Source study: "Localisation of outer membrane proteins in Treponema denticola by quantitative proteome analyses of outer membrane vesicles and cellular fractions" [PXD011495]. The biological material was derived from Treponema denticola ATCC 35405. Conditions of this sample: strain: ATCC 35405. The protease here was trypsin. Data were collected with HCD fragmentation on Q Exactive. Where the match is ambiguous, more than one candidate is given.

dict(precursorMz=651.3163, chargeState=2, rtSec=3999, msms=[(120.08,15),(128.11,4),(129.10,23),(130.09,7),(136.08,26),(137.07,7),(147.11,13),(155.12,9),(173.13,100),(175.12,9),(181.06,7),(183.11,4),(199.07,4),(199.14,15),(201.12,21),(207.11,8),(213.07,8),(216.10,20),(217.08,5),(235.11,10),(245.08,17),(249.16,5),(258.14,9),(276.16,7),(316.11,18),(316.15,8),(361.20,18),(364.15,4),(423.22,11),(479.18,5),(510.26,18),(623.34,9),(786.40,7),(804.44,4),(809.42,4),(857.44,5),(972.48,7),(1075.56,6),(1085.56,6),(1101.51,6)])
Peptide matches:
  SLDEAYLSFEK (0.99)
Chemical formula: C59H88N12O21
Precursor error: -0.5 ppm
Bond coverage: 9 of 10
Measured neutral mass: 1300.618 Da
Order not shown by the fragments: S1-L2
Marked peaks: y1 +K (147.11); y2 +E (276.16); y3 +F (423.22); y4 +S (510.26); y5 +L (623.34); y6 +Y (786.40); y7 +A (857.44); y9 +DE (1101.51); b2 +SL (201.12); b3 +D (316.15); y1-H2O (129.10); y1-NH3 (130.09); y2-H2O (258.14); b2-H2O (183.11); a2 (173.13); internal AY-CO (207.11); internal DE-CO (217.08); internal AY (235.11); internal DE (245.08); internal DEA (316.11); internal EAY (364.15); internal DEAY (479.18); imm. F (120.08); imm. Y (136.08)